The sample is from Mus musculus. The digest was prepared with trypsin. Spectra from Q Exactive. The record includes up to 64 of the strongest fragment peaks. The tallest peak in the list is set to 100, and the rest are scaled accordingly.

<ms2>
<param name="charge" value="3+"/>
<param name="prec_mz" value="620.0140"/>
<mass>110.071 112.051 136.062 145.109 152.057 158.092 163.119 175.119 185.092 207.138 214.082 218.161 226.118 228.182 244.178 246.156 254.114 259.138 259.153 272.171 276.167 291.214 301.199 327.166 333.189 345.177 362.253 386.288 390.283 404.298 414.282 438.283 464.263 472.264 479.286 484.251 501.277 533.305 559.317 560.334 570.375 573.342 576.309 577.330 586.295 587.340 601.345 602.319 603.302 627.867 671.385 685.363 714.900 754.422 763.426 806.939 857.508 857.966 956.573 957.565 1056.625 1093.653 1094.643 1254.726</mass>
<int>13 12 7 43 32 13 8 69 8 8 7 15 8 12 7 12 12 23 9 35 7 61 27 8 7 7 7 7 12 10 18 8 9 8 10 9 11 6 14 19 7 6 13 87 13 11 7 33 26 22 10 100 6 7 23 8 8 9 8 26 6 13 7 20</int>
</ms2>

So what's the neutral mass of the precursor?
1857.020 Da, i.e. (m/z − 1.00728) × 3.

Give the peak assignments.
y1 (175.119) | y2 (276.167) | y4 (501.277) | y6 (685.363) | y7 (957.565) | y7 2+ (479.286) | y8 (1056.625) | y10 (1254.726) | y10 2+ (627.867) | y11 2+ (671.385) | y12 2+ (714.900) | y13 2+ (763.426) | y14 2+ (806.939) | b1 (246.156) | b2 (333.189) | b9 2+ (587.340) | y1-NH3 (158.092) | y2-NH3 (259.138) | y4-NH3 (484.251) | y13-H2O 2+ (754.422) | b5-H2O (586.295) | a1 (218.161) | int. PQT (327.166) | int. PTVK[+144.1021] (570.375) | tag ion (145.109)

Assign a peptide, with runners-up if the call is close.
[+144.1021]-TSPSSPTVK[+144.1021]PSPQTR (99%)